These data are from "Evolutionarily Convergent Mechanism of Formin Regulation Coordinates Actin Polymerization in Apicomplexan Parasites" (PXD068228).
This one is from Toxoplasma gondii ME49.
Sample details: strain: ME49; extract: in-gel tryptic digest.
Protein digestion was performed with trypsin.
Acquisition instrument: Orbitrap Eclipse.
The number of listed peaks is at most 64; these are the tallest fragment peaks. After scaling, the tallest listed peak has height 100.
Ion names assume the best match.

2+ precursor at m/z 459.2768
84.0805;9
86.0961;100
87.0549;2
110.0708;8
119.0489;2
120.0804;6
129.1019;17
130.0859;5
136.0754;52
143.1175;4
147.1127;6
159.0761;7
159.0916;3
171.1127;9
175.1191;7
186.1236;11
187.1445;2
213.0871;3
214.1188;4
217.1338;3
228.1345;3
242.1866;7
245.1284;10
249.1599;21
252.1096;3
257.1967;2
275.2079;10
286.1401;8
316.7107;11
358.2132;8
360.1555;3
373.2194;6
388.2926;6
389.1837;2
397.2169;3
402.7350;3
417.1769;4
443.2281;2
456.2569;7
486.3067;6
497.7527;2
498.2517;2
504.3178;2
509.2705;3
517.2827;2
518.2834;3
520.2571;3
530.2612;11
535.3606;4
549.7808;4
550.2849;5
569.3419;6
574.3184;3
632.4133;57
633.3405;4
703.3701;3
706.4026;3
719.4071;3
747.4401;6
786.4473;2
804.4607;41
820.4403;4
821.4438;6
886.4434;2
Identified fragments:
147.1127 y1
275.2079 y2
388.2926 y3
535.3606 y4
632.4133 y5
316.7107 y5(2+)
747.4401 y6
804.4607 y7
402.7350 y7(2+)
171.1127 b2
286.1401 b3
530.2612 b5
129.1019 y1-H2O
130.0859 y1-NH3
257.1967 y2-H2O
786.4473 y7-H2O
143.1175 a2
213.0871 internal DP
217.1338 internal PF-CO
242.1866 internal LK
245.1284 internal PF
358.2132 internal PFL
360.1555 internal DPF
417.1769 internal GDPF
486.3067 internal PFLK
84.0805 K-NH3 immonium
86.0961 L/I immonium
120.0804 F immonium
Peptide candidates:
- IGDPFLKK [confident, 99%]
Modifications: none
Molecular formula: C44H72N10O11
Calculated mass: 916.5382 Da
Intensity explained: 64%
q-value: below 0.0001
Taxon: Toxoplasma gondii
Precursor neutral mass: 916.539 Da
Order not shown by the fragments: none